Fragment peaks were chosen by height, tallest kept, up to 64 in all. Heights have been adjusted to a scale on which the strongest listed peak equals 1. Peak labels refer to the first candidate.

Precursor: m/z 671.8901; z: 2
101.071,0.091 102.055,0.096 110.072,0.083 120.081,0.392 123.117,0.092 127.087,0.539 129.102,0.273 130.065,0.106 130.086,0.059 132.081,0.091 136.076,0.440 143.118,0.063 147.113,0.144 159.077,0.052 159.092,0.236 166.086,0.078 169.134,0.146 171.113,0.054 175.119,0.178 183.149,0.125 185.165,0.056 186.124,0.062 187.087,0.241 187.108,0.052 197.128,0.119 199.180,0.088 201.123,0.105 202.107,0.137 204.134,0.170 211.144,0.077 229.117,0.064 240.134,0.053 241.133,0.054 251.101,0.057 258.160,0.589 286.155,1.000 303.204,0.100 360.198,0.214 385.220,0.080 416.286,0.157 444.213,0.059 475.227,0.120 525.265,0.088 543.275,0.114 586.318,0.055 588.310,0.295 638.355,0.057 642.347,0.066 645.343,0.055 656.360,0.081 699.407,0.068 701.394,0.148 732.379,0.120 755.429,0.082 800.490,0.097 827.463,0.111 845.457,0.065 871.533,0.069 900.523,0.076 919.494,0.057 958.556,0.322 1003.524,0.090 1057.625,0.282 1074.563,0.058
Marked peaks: y(1)-H2O = 129.102; y(1)-NH3 = 130.086; y(1) = 147.113; W immonium = 159.092; y(2)-H2O = 186.124; y(2)-NH3 = 187.108; y(2) = 204.134; a(2) = 258.160; b(2) = 286.155; y(3) = 303.204; b(3) = 385.220; y(4) = 416.286; y(8) = 800.490; y(9) = 871.533; y(10) = 958.556; y(11) = 1057.625
Top candidate: VWVSAGDIVLVGK
ID confidence: 99%
PTMs: none
Monoisotopic mass: 1341.7656 Da
Backbone bonds with an ion: 8 of 12
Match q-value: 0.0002
From protein: Eukaryotic translation initiation factor 4C (EIF1, D7FLZ6)
Location: 69-81
Taxon: Ectocarpus siliculosus
Likely interfering peptide: YDGTVEVDGM[Oxidation]DLILDGQR, 3+, precursor 671.31. Ions: y(1) = 175.119; y(3) = 360.198; y(4) = 475.227; y(5) = 588.310; y(6) = 701.394

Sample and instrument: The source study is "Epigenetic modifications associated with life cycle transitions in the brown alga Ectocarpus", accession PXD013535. Sample organism: Ectocarpus siliculosus. Recorded for this sample: strain: Ec32; material: histones from isolated nuclei; extract: acid-extracted histones, SDS-PAGE gel band, protease digest. The proteins had been digested by trypsin. Spectra were acquired by HCD fragmentation; the instrument was Q Exactive HF-X.